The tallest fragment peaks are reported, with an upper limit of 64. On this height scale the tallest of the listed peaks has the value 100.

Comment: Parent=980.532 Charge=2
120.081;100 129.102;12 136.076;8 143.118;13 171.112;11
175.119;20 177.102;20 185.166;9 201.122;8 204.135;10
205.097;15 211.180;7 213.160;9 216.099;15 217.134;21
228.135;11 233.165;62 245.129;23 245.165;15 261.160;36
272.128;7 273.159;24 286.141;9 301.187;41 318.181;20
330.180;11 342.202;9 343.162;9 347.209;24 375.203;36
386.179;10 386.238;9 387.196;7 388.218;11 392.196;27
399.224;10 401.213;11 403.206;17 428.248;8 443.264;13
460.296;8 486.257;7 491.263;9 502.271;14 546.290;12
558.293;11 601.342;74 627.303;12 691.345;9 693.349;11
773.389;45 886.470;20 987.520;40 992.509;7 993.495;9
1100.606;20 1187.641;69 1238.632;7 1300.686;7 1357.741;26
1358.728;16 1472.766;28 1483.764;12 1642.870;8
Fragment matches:
immonium F 120.081
y5+ 601.342
y11+ 1187.641
y7+ 773.389
y9+ 987.520
b4+ 375.203
y14+ 1472.766
y13+ 1357.741
a4+ 347.209
b3+ 318.181
y1+ 175.119
a2+ 177.102
y8+ 886.470
y10+ 1100.606
y3+ 403.206
b2+ 205.097
y4+ 502.271
IG-CO internal 143.118
IG internal 171.112
IGID internal 399.224
y3-NH3+ 386.179
GIDG internal 343.162
GID internal 286.141
y16+ 1642.870
IS internal 201.122
Best match: GFIGIDGISLTIGDVVNNR - high, 99%
Modifications: none
Precursor neutral mass: 1959.049 Da
Order not shown by the fragments: G1-F2, G7-I8, G13-D14
Likely co-fragmented peptide: FLSQPFFVAEVFTGSPGK, 2+, precursor 979.51. Ions: y2+ 204.135, b2+ 261.160, y3+ 301.187, y4+ 388.218, y6+ 546.290, y10+ 992.509

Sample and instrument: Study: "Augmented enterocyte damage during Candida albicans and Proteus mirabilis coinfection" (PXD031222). Species in the dataset: Candida albicans and Proteus mirabilis HI4320. Sample conditions: strain: HI4320; medium: KBM cell culture medium; treatment: none (unconditioned medium); time: 5 h. Protease used: trypsin. The spectra were recorded on Q Exactive HF.